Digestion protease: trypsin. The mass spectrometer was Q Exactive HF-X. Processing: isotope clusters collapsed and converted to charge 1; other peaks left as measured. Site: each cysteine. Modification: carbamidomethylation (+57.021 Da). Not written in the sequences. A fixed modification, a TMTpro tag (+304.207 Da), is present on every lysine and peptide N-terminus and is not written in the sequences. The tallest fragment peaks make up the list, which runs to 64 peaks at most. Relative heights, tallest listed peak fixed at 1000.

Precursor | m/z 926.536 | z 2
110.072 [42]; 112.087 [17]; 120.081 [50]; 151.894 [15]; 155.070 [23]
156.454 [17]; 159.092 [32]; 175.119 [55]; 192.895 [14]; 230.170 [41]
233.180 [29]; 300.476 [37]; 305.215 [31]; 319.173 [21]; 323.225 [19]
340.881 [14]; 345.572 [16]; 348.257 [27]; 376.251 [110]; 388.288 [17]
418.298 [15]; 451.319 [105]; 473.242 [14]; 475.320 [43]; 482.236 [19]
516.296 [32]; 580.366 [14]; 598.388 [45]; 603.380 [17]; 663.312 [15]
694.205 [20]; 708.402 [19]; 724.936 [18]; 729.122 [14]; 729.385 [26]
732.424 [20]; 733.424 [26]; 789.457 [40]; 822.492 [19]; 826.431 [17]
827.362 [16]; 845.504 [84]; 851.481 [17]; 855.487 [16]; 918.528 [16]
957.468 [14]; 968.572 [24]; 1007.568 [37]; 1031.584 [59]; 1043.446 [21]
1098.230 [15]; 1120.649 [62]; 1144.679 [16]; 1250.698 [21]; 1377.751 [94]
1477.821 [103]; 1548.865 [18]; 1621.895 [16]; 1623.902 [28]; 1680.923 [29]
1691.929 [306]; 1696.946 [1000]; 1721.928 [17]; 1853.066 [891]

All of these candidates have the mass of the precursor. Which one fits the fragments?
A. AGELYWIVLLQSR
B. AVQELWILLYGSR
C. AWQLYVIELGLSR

Answer B: AVQELWILLYGSR. b and y ions with a match: 2 for A, 14 for B and 3 for C.

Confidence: 0.99
Fragment annotation: 112.087 (Imm-R-NH3); 159.092 (Imm-W); 175.119 (y1); 305.215 (whole tag); 319.173 (y3); 348.257 (a1); 376.251 (b1); 475.320 (b2); 482.236 (y4); 603.380 (b3); 708.402 (y6); 732.424 (b4); 845.504 (b5); 1007.568 (y8); 1031.584 (b6); 1120.649 (y9); 1144.679 (b7); 1377.751 (y11)